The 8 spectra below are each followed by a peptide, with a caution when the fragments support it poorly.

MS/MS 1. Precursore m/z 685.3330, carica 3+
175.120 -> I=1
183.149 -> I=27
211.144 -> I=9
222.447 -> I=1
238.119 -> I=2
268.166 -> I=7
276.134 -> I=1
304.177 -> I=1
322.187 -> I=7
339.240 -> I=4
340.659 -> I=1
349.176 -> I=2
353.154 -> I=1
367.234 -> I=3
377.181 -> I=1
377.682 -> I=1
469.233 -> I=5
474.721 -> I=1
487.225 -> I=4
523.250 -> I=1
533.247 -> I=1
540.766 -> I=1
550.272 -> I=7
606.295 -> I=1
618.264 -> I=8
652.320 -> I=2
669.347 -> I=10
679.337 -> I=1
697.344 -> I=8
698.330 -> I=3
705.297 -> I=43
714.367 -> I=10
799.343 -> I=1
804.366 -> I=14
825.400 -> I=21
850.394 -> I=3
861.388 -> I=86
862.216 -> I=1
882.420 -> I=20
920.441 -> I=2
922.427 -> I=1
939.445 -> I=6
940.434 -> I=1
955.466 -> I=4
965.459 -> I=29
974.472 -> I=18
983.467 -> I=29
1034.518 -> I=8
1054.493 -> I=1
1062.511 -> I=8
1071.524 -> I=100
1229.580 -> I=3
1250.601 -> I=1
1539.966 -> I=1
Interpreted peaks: y10 1071.524, y8 861.388, y6 705.297, b10-H2O 965.459, b10 983.467, PI-CO internal 183.149, b8 825.400, b9 882.420, y9 974.472, y7 804.366, a7 669.347, PI internal 211.144, y5 618.264, b7 697.344, b11-H2O 1062.511, PIG internal 268.166, b6 550.272, b3 322.187, y4 487.225, PIGV internal 367.234, b7++ 349.176, b19++ 940.434, b3-H2O 304.177, b7-NH3++ 340.659, y12-H2O++ 606.295, FQ internal 276.134, b11++ 540.766, y1 175.120, y6++ 353.154, b6-NH3 533.247, y10-NH3 1054.493
Candidates, best first: {"AIHGGNFQGTPIGVSMD[Dehydrated]NTR": "medium", "AIHGGNFQGTPIGVSMDNT[Dehydrated]R": "very low"}

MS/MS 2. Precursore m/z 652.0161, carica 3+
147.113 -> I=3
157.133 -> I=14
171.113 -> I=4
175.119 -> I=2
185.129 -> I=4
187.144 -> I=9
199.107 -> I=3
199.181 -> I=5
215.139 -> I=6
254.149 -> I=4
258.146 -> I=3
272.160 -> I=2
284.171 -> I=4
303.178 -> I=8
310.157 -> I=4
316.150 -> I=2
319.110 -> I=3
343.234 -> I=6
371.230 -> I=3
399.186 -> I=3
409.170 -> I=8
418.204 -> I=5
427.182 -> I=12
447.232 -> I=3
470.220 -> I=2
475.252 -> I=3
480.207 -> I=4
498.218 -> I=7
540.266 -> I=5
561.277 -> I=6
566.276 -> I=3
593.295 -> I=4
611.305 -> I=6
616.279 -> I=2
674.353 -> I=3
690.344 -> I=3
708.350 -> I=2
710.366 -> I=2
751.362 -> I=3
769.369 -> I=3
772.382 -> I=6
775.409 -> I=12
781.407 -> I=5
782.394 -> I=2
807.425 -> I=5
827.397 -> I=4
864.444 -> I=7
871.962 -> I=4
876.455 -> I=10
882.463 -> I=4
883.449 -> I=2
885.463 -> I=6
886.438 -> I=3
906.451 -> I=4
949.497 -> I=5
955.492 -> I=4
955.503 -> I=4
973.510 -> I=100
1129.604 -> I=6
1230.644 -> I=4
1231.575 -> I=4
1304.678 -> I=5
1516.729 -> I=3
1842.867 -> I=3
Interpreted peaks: y8 973.510, a2 157.133, LN[Ammonia-loss]DT internal 427.182, y6 775.409, y7 876.455, TI-CO internal 187.144, b5 498.218, b9-H2O 864.444, TI internal 215.139, b6 611.305, y10 1129.604, y16++ 885.463, y4 561.277, b8-H2O 807.425, b2 185.129, y11 1230.644, b5-H2O 480.207, b6-H2O 593.295, y8-H2O 955.503, PT-CO internal 171.113, y2 284.171, a3 254.149, b9 882.463, y1 147.113, ITGV internal 371.230, TGV internal 258.146, PTTINY internal 690.344, PT internal 199.107, y3 447.232, a5 470.220, ITG internal 272.160
Candidates, best first: {"ALN[Ammonia-loss]DTIITGVPTTINYHK": "medium"}

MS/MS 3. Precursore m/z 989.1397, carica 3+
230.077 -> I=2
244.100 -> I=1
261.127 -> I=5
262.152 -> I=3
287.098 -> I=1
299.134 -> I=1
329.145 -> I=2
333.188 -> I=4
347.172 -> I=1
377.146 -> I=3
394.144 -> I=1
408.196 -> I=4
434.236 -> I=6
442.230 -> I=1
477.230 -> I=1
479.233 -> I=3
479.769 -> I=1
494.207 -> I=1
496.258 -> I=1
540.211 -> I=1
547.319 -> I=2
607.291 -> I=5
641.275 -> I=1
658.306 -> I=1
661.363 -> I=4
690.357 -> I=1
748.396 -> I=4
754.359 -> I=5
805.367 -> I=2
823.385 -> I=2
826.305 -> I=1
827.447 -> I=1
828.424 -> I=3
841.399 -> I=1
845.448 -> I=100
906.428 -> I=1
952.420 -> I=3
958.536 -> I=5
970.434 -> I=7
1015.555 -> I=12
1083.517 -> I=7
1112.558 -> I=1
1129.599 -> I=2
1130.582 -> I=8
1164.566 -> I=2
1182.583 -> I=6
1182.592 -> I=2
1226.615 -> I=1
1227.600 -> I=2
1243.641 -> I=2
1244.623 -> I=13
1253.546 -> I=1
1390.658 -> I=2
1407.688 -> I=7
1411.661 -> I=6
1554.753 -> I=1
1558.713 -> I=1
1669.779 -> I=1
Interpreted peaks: y8 845.448, y12 1244.623, y10 1015.555, y11 1130.582, y13 1407.688, b8 970.434, b9 1083.517, y4 434.236, b10 1182.583, b12 1411.661, b6 754.359, y9 958.536, b5 607.291, b2 261.127, y7 748.396, b3 408.196, y3 333.188, y6 661.363, b4 479.233, y2 262.152, b8-H2O 952.420, y8-NH3 828.424, NDF internal 377.146, y5 547.319, y12-NH3 1227.600, b7-H2O 823.385, ND internal 230.077, VND internal 329.145, b10-H2O 1164.566, y13-NH3 1390.658, y14 1554.753, b13 1558.713, FAQ internal 347.172, NN[Deamidated]G internal 287.098, PSN internal 299.134, y12-H2O 1226.615, y15 1669.779, M[Oxidation]FAQ internal 494.207, b6-CH4SO 690.357, NDFY internal 540.211, y9++ 479.769, LVND internal 442.230, b7 841.399
Candidates, best first: {"LM[Oxidation]FAQFSELVNDFYNN[Deamidated]GLPSNLTASR": "fairly high", "LM[Oxidation]FAQFSELVNDFYN[Deamidated]NGLPSNLTASR": "very low"}
Precursor error: +0.3 ppm
Stretches of unproven order: L1-M2, S25-R26

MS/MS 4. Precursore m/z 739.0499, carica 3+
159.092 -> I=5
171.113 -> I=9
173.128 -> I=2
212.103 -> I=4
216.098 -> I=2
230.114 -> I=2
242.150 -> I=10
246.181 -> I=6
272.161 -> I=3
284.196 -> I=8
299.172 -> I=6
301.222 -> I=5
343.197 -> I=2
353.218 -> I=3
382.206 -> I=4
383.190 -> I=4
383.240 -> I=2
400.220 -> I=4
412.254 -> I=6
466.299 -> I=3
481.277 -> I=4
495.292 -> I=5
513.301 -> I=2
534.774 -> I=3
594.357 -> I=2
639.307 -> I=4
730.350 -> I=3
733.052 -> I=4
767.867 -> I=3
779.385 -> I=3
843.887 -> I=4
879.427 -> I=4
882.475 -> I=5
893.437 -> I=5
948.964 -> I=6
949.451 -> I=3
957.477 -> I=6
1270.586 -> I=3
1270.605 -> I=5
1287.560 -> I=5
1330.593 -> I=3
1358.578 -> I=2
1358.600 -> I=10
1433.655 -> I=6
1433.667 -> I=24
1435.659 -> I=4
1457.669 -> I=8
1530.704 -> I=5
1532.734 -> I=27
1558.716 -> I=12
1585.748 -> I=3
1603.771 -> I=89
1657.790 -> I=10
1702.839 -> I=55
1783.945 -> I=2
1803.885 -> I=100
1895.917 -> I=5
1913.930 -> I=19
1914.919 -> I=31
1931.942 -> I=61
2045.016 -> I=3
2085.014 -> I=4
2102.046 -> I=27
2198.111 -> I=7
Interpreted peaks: y16 1803.885, y14 1603.771, y17 1931.942, y15 1702.839, y17-NH3 1914.919, y13 1532.734, y19 2102.046, y12 1433.667, y17-H2O 1913.930, IQ internal 242.150, b2 171.113, b3 284.196, GIQ internal 299.172, y17-H2O++ 957.477, y2 246.181, b4 412.254, y16-H2O++ 893.437, y11 1270.605, y7 882.475, b5-H2O 495.292, y19-NH3 2085.014, GIQT internal 400.220, QT-H2O internal 212.103, parent-H2O+++ 733.052, y18 2045.016, y9++ 534.774, y14-H2O 1585.748, TVA internal 272.161, QT internal 230.114, b6-H2O 594.357, b5 513.301, y3 383.240, IQT internal 343.197
Candidates, best first: {"LGIQTVAVYSDADRDS[Formyl]LHVK": "fairly high"}
Precursor error: -0.1 ppm
Stretches of unproven order: S10-D11, A12-D13, R14-L17, V19-K20

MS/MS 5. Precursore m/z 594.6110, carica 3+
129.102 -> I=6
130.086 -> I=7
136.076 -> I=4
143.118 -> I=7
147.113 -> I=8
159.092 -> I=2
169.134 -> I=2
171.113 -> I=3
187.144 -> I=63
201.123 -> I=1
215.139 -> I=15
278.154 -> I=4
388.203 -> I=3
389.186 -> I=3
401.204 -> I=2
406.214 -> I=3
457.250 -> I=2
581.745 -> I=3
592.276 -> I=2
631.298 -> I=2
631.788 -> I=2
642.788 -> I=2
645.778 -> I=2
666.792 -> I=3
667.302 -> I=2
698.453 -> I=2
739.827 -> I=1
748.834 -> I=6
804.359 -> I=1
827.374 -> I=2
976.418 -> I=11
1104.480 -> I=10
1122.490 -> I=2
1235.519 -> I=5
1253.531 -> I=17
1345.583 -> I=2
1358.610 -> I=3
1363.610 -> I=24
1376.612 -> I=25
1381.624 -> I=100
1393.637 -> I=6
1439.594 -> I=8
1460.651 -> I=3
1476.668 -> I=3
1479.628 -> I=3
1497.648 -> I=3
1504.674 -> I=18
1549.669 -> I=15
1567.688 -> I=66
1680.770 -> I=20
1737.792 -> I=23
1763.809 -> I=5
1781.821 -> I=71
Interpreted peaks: no ion series assigned
Candidates, best first: unassigned

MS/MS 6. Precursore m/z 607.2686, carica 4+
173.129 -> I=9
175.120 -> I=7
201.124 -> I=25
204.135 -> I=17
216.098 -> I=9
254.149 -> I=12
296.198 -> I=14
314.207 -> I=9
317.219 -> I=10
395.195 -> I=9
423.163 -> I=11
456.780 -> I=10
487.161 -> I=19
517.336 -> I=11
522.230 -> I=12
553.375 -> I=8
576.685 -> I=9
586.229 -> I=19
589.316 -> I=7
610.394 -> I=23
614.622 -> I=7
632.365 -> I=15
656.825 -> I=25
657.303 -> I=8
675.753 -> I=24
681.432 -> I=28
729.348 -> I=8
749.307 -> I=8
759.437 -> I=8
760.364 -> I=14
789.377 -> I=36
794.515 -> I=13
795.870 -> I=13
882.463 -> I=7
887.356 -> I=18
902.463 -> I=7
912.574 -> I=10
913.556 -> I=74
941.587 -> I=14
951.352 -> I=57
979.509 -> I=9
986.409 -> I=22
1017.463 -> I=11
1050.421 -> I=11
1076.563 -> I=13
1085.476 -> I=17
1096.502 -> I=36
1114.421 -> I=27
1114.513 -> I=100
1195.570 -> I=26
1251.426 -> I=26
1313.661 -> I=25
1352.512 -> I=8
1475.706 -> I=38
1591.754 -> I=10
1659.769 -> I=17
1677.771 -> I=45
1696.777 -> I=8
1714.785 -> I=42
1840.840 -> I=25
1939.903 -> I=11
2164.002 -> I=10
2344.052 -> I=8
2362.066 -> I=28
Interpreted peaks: no ion series assigned
Candidates, best first: no reliable match

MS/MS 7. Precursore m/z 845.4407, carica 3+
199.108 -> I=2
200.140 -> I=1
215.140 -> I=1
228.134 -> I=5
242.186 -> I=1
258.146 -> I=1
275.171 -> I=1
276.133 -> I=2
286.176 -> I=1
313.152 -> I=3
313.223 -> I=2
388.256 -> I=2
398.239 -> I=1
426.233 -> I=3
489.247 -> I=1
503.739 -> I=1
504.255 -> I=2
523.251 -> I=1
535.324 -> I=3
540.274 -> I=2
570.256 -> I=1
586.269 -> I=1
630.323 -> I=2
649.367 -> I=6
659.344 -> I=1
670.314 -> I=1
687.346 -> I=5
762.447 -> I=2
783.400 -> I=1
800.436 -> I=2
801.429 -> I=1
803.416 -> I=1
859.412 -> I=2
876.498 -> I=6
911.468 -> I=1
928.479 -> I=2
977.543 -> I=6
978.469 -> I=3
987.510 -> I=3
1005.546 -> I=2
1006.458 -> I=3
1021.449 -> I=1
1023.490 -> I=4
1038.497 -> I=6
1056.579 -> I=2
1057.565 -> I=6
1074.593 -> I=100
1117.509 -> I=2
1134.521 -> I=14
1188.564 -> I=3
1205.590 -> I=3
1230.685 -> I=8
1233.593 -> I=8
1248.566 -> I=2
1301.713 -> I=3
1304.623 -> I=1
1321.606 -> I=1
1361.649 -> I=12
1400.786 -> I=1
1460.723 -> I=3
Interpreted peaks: y9 1074.593, b9 1134.521, b12 1361.649, b10 1233.593, y11 1230.685, y9-NH3 1057.565, y7 876.498, y5 649.367, y8 977.543, PTNINF internal 687.346, QV internal 228.134, a10 1205.590, y12 1301.713, b8 1006.458, b13 1460.723, a8 978.469, y4 535.324, PTN internal 313.152, PTNI internal 426.233, FQ internal 276.133, y6 762.447, y9-H2O 1056.579, b9-NH3 1117.509, b5 630.323, y3 388.256, PTNIN internal 540.274, PT internal 199.108, b2 242.186, y2-NH3 258.146, y2 275.171, NFQV internal 489.247, QV-CO internal 200.140, b8++ 503.739, b11 1304.623, y13 1400.786
Candidates, best first: {"LKDC[Carbamidomethyl]LS[Formyl]NFQVAGVPTNINFLQK": "fairly high"}
Precursor error: +0.1 ppm
Stretches of unproven order: L1-K2, D3-L5, S6-F8, Q21-K22

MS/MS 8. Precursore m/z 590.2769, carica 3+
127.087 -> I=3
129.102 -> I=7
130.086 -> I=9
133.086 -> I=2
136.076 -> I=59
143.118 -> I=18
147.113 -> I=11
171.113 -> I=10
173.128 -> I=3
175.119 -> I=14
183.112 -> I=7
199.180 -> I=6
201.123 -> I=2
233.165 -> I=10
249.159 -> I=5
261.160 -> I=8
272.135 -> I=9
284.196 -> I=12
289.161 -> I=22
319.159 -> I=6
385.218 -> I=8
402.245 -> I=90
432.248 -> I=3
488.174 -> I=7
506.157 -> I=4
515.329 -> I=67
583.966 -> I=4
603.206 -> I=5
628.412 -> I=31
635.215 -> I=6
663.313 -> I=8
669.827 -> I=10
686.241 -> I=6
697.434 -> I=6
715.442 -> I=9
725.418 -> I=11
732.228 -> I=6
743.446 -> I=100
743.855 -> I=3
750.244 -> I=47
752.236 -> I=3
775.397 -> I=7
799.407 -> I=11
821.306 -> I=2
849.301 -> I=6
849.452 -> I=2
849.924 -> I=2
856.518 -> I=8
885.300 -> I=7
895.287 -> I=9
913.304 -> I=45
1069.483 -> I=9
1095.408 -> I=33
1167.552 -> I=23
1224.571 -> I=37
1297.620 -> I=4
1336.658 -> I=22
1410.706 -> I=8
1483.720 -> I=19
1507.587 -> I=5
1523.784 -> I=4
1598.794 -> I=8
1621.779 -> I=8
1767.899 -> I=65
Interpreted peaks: y6 743.446, y3 402.245, y4 515.329, Y immonium 136.076, b6 750.244, b7 913.304, y5 628.412, y2 289.161, y1 175.119, y2-NH3 272.135, b7-H2O 895.287, y13 1621.779, y7 856.518, y3-NH3 385.218, b6-CH4SO 686.241, b6-H2O 732.228, b7-CH4SO 849.301, b5 635.215, PC[Carbamidomethyl]TED internal 603.206, C[Carbamidomethyl]TED internal 506.157
Candidates, best first: {"M[Oxidation]PC[Carbamidomethyl]TEDYLS[Formyl]LILNR": "fairly high"}
Precursor error: -4.7 ppm
From protein: Albumin (ALB, P02769)
Stretches of unproven order: P2-E5

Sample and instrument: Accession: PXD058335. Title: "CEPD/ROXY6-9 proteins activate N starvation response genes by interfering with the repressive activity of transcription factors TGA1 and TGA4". Source species: Arabidopsis thaliana. The digest was prepared with trypsin. The data come from Q Exactive HF. Fragment peaks have been charge-reduced to 1+ wherever their charge could be determined.